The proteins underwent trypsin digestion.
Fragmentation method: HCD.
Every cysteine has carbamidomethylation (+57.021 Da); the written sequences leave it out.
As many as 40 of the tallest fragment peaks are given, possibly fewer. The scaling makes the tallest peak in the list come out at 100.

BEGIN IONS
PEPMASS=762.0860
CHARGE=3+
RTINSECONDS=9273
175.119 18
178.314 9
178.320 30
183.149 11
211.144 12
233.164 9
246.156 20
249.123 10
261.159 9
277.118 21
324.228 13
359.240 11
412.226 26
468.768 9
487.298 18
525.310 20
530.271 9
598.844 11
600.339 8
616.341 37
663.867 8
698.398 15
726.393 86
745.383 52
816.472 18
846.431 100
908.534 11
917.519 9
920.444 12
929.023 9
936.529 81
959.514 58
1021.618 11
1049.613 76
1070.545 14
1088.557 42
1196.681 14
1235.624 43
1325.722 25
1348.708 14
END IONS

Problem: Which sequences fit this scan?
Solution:
1. RPFEPVPILFELTEEQIAR (confidence 99%)

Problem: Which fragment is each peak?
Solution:
- 175.119: y1 +R
- 246.156: y2 +A
- 359.240: y3 +I
- 487.298: y4 +Q
- 616.341: y5 +E
- 745.383: y6 +E
- 846.431: y7 +T
- 959.514: y8 +L
- 1088.557: y9 +E
- 1235.624: y10 +F
- 1348.708: y11 +L
- 530.271: b4
- 726.393: b6 +PV
- 412.226: b7^2 +P
- 936.529: b8 +I
- 468.768: b8^2
- 1049.613: b9 +L
- 525.310: b9^2
- 1196.681: b10 +F
- 598.844: b10^2
- 1325.722: b11 +E
- 1070.545: y9-18
- 698.398: a6
- 908.534: a8
- 1021.618: a9
- 183.149: int. PI-28
- 211.144: int. PI
- 233.164: int. LF-28
- 249.123: int. FE-28
- 261.159: int. LF
- 277.118: int. FE
- 324.228: int. PIL
- 600.339: int. PILFE

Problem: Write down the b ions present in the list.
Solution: b4, b6, b7, b8, b9, b10 and b11.

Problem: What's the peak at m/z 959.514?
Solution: The signal at m/z 959.514 corresponds to y8, namely the last 8 residues (LTEEQIAR), charge 1+.